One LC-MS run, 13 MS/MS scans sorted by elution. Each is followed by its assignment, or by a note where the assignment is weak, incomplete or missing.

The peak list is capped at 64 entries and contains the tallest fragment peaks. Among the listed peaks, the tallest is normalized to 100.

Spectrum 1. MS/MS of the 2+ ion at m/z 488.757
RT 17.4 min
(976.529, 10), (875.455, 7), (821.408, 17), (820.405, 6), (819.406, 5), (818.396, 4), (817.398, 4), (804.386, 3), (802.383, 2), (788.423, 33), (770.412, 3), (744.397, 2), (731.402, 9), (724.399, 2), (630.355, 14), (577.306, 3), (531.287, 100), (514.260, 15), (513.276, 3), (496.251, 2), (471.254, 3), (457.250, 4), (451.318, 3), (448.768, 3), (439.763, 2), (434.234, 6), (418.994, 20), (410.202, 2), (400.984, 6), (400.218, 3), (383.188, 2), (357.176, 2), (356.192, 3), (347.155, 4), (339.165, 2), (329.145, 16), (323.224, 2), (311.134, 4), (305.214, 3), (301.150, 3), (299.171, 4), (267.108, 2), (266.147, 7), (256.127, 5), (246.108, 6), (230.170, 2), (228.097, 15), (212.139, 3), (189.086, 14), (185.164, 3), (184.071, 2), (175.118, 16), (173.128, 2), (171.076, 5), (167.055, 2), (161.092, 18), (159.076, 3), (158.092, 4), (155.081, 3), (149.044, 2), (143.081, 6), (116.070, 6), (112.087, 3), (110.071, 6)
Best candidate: TSGTVPGTTR (confidence 0.99)
Modified residues: none
Formula: C39H69N13O16
Explained intensity: 65%
Bonds covered: 7 of 9
Annotation:
112.087: imm R-17
155.081: int. PG
158.092: y1-17
159.076: int. GT
161.092: a2
171.076: b2-18
175.118: y1
189.086: b2
228.097: b3-18
246.108: b3
256.127: int. PGT
266.147: y5(2+)
329.145: b4-18
347.155: b4
357.176: int. PGTT
434.234: y4
513.276: y5-18
514.260: y5-17
531.287: y5
630.355: y6
731.402: y7
770.412: y8-18
788.423: y8
875.455: y9

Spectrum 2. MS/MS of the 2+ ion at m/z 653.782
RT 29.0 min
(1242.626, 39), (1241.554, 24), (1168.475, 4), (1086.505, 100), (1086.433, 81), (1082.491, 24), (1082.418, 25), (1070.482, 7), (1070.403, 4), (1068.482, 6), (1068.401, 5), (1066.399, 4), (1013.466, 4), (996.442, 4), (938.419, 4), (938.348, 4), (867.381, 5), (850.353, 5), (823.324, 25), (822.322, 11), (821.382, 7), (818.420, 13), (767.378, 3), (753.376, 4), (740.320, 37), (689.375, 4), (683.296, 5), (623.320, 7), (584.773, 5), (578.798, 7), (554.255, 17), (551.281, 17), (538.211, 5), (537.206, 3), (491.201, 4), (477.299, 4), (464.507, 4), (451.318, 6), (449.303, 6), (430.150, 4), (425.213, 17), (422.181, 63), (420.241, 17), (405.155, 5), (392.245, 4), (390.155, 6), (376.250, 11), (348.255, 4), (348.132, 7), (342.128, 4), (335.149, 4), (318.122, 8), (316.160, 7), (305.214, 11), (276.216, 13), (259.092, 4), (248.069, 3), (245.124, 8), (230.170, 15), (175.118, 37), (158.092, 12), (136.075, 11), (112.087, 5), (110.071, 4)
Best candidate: (tmtpro)-DMAM(ox)DSC(cam)R picked at isotope +1 (confidence 0.98)
Modified residues: a TMTpro tag on the N-terminus, oxidation on M4 and carbamidomethylation on C7
Formula: C43[13C]7H85N13[15N]2O19S3
Explained intensity: 28%
Bonds covered: 6 of 7
Annotation:
112.087: imm R-17
158.092: y1-17
175.118: y1
305.214: whole tag
318.122: y2-17
335.149: y2
392.245: a1
405.155: y3-17
420.241: b1
422.181: y3
537.206: y4
538.211: y4 iso1
551.281: b2
822.322: y7-64
823.324: y7-64 iso1

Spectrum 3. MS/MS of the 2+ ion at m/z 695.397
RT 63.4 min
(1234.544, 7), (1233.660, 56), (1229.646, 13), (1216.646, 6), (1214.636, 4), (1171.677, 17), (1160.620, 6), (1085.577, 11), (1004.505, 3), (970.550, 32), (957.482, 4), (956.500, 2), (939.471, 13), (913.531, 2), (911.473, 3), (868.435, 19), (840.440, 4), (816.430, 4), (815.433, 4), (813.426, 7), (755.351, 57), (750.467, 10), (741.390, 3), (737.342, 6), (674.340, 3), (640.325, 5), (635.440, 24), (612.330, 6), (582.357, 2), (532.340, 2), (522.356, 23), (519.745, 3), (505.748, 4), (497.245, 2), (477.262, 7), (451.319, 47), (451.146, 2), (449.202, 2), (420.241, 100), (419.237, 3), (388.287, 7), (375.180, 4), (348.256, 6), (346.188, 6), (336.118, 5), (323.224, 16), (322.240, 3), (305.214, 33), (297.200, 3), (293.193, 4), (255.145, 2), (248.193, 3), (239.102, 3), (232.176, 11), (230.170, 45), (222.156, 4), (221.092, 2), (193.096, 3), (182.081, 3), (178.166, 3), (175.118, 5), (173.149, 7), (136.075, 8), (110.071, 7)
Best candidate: (tmtpro)-N(deam)GYDLAK(tmtpro) (confidence 0.99)
Modified residues: a TMTpro tag on the N-terminus, deamidation on N1 and a TMTpro tag on K7
Formula: C50[13C]14H102N10[15N]4O19
Explained intensity: 57%
Bonds covered: 6 of 6
Annotation:
136.075: imm Y
193.096: int. GY-28
221.092: int. GY
305.214: whole tag
336.118: int. GYD
420.241: b1
449.202: int. GYDL
451.319: y1
477.262: b2
522.356: y2
612.330: a3
635.440: y3
640.325: b3
737.342: b4-18
750.467: y4
755.351: b4
840.440: a5
868.435: b5
911.473: a6
913.531: y5
939.471: b6
970.550: y6

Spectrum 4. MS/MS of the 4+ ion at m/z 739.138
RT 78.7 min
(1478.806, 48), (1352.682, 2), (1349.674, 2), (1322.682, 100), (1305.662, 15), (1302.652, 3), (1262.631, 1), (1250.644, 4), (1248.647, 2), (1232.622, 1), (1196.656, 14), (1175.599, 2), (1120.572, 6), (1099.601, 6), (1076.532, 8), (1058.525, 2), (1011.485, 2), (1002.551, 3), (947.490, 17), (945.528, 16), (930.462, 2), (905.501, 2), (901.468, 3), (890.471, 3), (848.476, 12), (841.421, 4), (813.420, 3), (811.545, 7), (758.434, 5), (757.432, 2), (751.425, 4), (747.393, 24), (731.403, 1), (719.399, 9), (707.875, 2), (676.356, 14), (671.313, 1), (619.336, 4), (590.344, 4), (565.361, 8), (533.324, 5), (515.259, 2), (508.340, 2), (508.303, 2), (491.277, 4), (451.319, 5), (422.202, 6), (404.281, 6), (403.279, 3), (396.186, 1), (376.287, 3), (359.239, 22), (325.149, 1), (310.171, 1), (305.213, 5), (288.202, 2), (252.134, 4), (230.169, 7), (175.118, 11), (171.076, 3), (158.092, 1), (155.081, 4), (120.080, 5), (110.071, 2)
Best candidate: (tmtpro)-GEQGAPGPSGFQGLP(ox)GPPGPPGEGGK(tmtpro) (confidence 0.65)
Annotation:
120.080: imm F
252.134: int. PGP
305.213: whole tag
396.186: int. PGPSG
422.202: int. P(ox)GPPG
451.319: y1
491.277: b2
508.340: y2
565.361: y3
619.336: b3
676.356: b4
719.399: a5
731.403: y13-18(2+)
747.393: b5
751.425: y5
848.476: y6
901.468: b7
945.528: y7
1002.551: y8
1099.601: y9
1196.656: y10

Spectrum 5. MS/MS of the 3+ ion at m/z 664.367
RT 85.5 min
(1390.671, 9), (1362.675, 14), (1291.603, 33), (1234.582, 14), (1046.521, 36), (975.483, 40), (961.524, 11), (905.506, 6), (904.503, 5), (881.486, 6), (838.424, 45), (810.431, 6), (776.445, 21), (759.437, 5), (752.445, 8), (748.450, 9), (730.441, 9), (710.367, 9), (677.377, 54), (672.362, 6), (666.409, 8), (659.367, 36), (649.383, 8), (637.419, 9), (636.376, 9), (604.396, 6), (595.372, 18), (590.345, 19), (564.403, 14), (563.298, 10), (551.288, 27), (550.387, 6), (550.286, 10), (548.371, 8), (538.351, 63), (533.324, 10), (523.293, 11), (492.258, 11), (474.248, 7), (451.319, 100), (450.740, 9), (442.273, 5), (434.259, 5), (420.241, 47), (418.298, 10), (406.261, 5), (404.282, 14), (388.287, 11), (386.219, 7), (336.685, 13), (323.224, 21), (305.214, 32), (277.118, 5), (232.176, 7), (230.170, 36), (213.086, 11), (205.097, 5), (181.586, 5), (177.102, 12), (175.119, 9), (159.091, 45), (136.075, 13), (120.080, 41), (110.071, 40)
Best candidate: (tmtpro)-DLGSVQGFEDVSK(tmtpro) picked at isotope +2 (confidence 0.99)
Modified residues: a TMTpro tag on the N-terminus and a TMTpro tag on K13
Formula: C75[13C]14H143N17[15N]4O29
Explained intensity: 43%
Bonds covered: 12 of 12
Annotation:
120.080: imm F
305.214: whole tag
420.241: b1
451.319: y1
533.324: b2
538.351: y2
590.345: b3
637.419: y3
649.383: a4
659.367: b4-18
677.377: b4
748.450: a5
752.445: y4
776.445: b5
881.486: y5
904.503: b6
905.506: b6 iso1
961.524: b7

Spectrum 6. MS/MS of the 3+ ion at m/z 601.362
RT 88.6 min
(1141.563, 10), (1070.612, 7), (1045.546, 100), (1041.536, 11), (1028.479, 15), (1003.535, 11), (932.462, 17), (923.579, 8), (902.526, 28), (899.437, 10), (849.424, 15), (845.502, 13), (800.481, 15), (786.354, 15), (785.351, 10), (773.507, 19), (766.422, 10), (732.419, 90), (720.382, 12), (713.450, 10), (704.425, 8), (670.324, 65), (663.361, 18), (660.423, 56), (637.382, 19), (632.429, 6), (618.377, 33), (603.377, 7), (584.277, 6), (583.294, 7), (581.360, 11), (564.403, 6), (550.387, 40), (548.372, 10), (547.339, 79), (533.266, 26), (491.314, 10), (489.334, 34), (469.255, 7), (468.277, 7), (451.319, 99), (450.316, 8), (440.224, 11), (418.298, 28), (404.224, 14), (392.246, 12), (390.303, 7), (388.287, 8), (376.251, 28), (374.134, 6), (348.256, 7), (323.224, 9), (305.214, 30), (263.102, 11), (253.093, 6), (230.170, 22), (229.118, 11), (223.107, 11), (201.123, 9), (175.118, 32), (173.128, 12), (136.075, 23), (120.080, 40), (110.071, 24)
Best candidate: (tmtpro)-AIENLGVSYVK(tmtpro) picked at isotope +1 (confidence 0.99)
Modified residues: a TMTpro tag on the N-terminus and a TMTpro tag on K11
Formula: C70[13C]14H139N15[15N]4O23
Explained intensity: 34%
Bonds covered: 10 of 10
Annotation:
136.075: imm Y
305.214: whole tag
348.256: a1
376.251: b1
451.319: y1
489.334: b2
550.387: y2
618.377: b3
704.425: a4
713.450: y3
732.419: b4
800.481: y4
845.502: b5
902.526: b6
1070.612: b8-18

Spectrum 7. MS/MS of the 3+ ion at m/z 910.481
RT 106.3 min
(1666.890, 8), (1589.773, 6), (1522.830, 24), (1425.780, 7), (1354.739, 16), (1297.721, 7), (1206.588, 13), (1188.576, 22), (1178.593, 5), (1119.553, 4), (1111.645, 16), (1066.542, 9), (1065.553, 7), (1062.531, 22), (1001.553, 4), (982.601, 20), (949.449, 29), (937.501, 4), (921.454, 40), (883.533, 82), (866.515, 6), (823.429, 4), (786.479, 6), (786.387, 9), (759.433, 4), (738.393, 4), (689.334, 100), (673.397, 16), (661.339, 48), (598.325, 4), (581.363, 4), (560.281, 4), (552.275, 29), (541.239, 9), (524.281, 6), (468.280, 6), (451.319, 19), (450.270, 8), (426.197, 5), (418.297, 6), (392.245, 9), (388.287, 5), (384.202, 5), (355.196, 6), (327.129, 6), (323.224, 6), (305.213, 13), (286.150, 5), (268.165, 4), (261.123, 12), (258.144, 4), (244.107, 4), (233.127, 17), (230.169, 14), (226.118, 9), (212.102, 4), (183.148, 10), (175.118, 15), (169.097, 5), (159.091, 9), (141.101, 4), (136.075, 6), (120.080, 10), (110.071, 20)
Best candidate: (tmtpro)-SC(cam)HPYLGSPAGWEVPIGSLIQR picked at isotope +1 (confidence 0.99)
Modified residues: a TMTpro tag on the N-terminus and carbamidomethylation on C2
Formula: C117[13C]7H191N31[15N]2O34S
Explained intensity: 83%
Bonds covered: 17 of 21
Annotation:
110.071: imm H
136.075: imm Y
141.101: int. PA-28
159.091: imm W
169.097: int. PA
175.118: y1
226.118: int. PAG
233.127: int. PY-28
244.107: int. GW
258.144: int. LGS
261.123: int. PY
268.165: int. PIG
286.150: y2-17
305.213: whole tag
355.196: int. LGSP
392.245: b1
468.280: int. PIGSL
524.281: a2
541.239: int. PAGWE
552.275: b2
560.281: b7(2+)
581.363: int. PIGSLI
661.339: a3
673.397: y6
689.334: b3
786.387: b4
786.479: y7
866.515: y8-17
883.533: y8
921.454: a5
949.449: b5
982.601: y9
1062.531: b6
1111.645: y10
1119.553: b7
1178.593: a8
1188.576: b8-18
1206.588: b8
1297.721: y11
1354.739: y12
1425.780: y13
1522.830: y14
1666.890: y16

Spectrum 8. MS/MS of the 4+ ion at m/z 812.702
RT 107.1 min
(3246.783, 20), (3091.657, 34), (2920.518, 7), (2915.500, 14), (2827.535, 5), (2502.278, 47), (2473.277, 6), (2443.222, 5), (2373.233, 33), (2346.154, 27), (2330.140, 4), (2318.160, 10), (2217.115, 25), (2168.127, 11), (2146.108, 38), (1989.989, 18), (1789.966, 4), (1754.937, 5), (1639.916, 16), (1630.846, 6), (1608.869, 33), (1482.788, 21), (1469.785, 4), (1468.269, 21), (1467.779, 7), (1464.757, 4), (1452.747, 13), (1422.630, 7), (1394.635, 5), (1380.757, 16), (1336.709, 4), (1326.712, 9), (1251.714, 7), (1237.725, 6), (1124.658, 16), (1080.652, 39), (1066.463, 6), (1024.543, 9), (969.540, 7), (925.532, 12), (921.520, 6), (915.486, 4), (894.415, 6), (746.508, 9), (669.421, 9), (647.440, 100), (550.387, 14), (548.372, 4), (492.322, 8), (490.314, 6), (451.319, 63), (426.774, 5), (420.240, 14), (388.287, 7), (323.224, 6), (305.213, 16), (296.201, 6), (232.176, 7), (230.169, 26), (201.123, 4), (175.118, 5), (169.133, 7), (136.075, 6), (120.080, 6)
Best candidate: (tmtpro)-DK(tmtpro)LDGNELDLSLSDLNEVPVK(tmtpro), carrying a sodium ion in place of a proton (+21.982 Da) at an undetermined site (confidence 0.90)
Annotation:
201.123: int. LS
305.213: whole tag
420.240: b1
426.774: b2(2+)
451.319: y1
550.387: y2
647.440: y3
746.508: y4
1080.652: b4
1251.714: b6
1326.712: y9
1380.757: b7
1608.869: b9
1639.916: y12
1754.937: y13
2146.108: b14
2168.127: y17
2373.233: b16
2502.278: b17

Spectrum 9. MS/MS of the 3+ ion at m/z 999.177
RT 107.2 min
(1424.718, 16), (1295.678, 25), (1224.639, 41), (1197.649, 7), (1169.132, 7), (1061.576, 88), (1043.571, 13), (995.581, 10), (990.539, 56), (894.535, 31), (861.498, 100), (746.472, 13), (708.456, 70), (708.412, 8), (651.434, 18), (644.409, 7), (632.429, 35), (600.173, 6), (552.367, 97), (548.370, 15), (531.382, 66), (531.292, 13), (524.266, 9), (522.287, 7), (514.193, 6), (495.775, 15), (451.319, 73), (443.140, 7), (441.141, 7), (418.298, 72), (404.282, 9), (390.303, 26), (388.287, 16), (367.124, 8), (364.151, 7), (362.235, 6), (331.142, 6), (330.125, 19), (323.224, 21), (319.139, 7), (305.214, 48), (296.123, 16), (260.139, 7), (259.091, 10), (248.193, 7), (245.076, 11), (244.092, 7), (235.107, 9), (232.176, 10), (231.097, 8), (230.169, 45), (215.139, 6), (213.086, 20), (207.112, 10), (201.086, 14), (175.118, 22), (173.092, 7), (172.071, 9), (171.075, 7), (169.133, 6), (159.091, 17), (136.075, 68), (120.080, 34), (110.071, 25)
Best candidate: (tmtpro)-LITNDEAYAEEFGNETWGVTK(tmtpro) (confidence 0.99)
Modified residues: a TMTpro tag on the N-terminus and a TMTpro tag on K21
Formula: C122[13C]14H205N27[15N]4O44
Explained intensity: 77%
Bonds covered: 16 of 20
Annotation:
120.080: imm F
136.075: imm Y
159.091: imm W
172.071: int. GN
173.092: int. EA-28
201.086: int. EA
207.112: int. AY-28
213.086: int. ET-18
215.139: int. IT
231.097: int. ET
235.107: int. AY
244.092: int. NE
245.076: int. DE
259.091: int. EE
305.214: whole tag
319.139: int. FGN
364.151: int. EAY
390.303: a1
418.298: b1
451.319: y1
531.382: b2
552.367: y2
632.429: b3
651.434: y3
708.456: y4
746.472: b4
861.498: b5
894.535: y5
990.539: b6
995.581: y6
1043.571: b7-18
1061.576: b7
1224.639: b8
1295.678: b9
1424.718: b10

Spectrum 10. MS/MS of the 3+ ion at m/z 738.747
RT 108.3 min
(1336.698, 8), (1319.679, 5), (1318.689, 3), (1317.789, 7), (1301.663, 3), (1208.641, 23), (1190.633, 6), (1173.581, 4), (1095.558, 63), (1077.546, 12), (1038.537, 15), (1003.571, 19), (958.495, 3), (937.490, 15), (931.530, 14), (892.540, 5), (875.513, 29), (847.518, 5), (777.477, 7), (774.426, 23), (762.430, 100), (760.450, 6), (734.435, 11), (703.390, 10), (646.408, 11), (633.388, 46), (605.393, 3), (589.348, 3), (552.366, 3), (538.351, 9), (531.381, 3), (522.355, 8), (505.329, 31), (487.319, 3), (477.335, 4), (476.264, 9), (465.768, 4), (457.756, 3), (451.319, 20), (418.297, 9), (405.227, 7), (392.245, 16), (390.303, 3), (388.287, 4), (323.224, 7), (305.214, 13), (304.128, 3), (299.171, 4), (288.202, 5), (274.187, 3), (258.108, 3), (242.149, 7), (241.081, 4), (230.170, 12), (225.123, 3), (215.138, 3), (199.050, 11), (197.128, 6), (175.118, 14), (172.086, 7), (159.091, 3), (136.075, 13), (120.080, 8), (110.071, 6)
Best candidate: (tmtpro)-SLQELQIGTYANIAMVR picked at isotope +3 (confidence 0.99)
Modified residues: a TMTpro tag on the N-terminus
Formula: C91[13C]7H164N24[15N]2O29S
Explained intensity: 72%
Bonds covered: 16 of 16
Annotation:
136.075: imm Y
175.118: y1
242.149: int. LQ
258.108: int. QE
274.187: y2
299.171: int. QIG
305.214: whole tag
392.245: b1
405.227: y3
476.264: y4
477.335: a2
487.319: b2-18
505.329: b2
589.348: y5
605.393: a3
633.388: b3
703.390: y6
734.435: a4
762.430: b4
774.426: y7
847.518: a5
875.513: b5
937.490: y8
1003.571: b6
1038.537: y9
1077.546: y10-18
1095.558: y10
1190.633: y11-18
1208.641: y11
1318.689: y12-18
1319.679: y12-17
1336.698: y12

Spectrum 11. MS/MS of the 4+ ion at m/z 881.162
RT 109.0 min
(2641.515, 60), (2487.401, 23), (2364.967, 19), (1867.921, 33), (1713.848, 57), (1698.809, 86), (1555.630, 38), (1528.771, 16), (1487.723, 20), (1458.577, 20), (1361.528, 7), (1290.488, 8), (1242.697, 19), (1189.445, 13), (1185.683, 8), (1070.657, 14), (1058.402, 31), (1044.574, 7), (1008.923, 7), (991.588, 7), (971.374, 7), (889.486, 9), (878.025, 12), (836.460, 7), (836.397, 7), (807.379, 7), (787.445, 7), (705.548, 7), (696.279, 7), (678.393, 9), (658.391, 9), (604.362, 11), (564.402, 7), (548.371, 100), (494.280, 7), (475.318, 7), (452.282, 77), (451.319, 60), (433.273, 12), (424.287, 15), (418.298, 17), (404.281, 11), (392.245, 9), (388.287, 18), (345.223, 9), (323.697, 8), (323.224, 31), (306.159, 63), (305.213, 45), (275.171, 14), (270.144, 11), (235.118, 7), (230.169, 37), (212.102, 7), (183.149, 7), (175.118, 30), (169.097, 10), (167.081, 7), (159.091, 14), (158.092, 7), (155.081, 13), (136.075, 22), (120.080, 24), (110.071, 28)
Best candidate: (tmtpro)-FPPLGGGGGIGYEANPGVPPATMSGSMMGSDMR with a sodium ion in place of a proton (+21.982 Da) (unlocalised) (confidence 0.90)
Annotation:
120.080: imm F
136.075: imm Y
158.092: y1-17
175.118: y1
270.144: int. PAT
305.213: whole tag
306.159: y2
424.287: a1
452.282: b1
696.279: y6
971.374: y9
1044.574: b9
1058.402: y10
1189.445: y11
1290.488: y12
1361.528: y13
1458.577: y14
1528.771: b13
1555.630: y15
1713.848: b15
1867.921: b17
2364.967: y23

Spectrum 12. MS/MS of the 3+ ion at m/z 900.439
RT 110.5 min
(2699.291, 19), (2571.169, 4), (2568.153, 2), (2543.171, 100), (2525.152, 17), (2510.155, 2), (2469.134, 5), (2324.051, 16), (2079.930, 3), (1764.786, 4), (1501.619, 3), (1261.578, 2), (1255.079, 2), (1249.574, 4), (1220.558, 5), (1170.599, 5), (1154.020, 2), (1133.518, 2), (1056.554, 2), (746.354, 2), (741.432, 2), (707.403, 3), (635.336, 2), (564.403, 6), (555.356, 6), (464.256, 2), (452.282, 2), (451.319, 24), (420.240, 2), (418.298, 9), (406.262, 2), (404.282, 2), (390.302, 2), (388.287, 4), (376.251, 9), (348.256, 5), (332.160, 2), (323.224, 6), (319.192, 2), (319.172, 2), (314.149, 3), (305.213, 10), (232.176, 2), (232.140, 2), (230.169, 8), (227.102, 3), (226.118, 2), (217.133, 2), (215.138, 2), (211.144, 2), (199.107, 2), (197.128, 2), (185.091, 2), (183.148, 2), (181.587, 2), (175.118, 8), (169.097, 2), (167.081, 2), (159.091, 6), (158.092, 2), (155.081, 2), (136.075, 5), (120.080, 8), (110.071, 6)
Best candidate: (tmtpro)-APFSVEFVFESGSAATGGNQASGR plus a sodium ion in place of a proton (+21.982 Da), site not determined (confidence 0.40)
Annotation:
120.080: imm F
158.092: y1-17
175.118: y1
232.140: y2
305.213: whole tag
314.149: int. PFS-18
319.172: y3
332.160: int. PFS
348.256: a1
376.251: b1
707.403: b4
746.354: y8
1133.518: y13
1154.020: y23-17(2+)
1220.558: y14
1501.619: y16-17
1764.786: y18
2079.930: y21
2324.051: y23
2699.291: parent

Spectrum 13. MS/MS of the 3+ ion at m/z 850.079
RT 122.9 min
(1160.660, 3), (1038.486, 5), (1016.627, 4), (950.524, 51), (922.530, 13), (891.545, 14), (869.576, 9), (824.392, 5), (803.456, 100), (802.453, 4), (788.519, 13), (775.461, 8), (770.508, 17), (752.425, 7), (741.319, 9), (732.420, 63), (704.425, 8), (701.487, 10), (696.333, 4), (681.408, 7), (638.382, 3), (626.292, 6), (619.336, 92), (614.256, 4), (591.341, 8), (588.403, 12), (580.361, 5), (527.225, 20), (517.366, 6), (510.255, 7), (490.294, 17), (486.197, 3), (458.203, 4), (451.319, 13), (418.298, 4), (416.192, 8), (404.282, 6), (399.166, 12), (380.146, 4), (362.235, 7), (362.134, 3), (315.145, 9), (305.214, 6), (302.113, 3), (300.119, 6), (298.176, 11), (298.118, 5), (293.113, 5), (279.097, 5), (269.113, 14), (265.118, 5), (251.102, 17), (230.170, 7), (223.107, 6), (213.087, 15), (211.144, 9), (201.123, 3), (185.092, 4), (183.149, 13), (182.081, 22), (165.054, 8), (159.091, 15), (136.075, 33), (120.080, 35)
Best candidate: (tmtpro)-GQELAFPLSPDWQVDYESY (confidence 0.99)
Modified residues: a TMTpro tag on the N-terminus
Formula: C112[13C]7H167N23[15N]2O37
Explained intensity: 78%
Bonds covered: 9 of 18
Annotation:
120.080: imm F
136.075: imm Y
159.091: imm W
182.081: y1
183.149: int. PL-28
185.092: int. SP
201.123: int. LS
211.144: int. PL
213.087: int. PD
251.102: y2-18
265.118: int. YE-28
269.113: y2
279.097: int. DY
293.113: int. YE
298.176: int. PLS
300.119: int. SPD
302.113: int. DW
305.214: whole tag
315.145: int. WQ
362.235: b1
380.146: y3-18
399.166: int. PDW
486.197: int. SPDW
490.294: b2
510.255: int. PLSPD
527.225: int. PDWQ
591.341: a3
619.336: b3
626.292: int. PDWQV
696.333: int. PLSPDW
704.425: a4
732.420: b4
741.319: int. PDWQVD
775.461: a5
803.456: b5
922.530: a6
950.524: b6
1160.660: b8

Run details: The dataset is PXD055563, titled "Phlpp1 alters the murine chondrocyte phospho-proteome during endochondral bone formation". Sample organism: Mus musculus. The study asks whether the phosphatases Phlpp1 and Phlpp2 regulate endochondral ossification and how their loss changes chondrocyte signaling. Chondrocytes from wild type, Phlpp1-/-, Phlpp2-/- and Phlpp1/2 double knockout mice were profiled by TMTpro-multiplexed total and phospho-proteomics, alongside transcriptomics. Experimental condition: material: chondrocytes; extract: total protein (unenriched); fraction: 11. The sample was digested using trypsin. Which instrument? Orbitrap Fusion Lumos.